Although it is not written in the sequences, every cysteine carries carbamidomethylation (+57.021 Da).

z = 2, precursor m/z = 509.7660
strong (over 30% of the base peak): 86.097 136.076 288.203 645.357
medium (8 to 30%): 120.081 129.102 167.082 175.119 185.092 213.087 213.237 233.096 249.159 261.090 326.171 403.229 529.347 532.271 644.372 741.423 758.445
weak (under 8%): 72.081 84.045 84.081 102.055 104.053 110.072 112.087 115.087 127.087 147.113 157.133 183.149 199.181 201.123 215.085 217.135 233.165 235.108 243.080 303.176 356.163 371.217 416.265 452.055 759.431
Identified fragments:
175.119	y1
288.203	y2
403.229	y3
532.271	y4
645.357	y5
758.445	y6
261.090	b2
243.080	b2-H2O
356.163	b3-H2O
102.055	a1
233.096	a2
84.045	Imm-E-H2O
86.097	Imm-L/I
104.053	Imm-M
112.087	Imm-R-NH3
Best candidate: EMILEDLR
ID confidence: very strong
PTMs: none
Formula: C43H75N11O15S
Cleavages seen: 6 of 7
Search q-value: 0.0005
Order not fixed by the main ion series: E1-M2

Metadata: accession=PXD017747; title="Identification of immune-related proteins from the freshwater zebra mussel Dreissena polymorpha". This one is from Dreissena polymorpha. Enzymatic digestion was performed using trypsin. Tandem mass spectra were obtained on Q Exactive HF.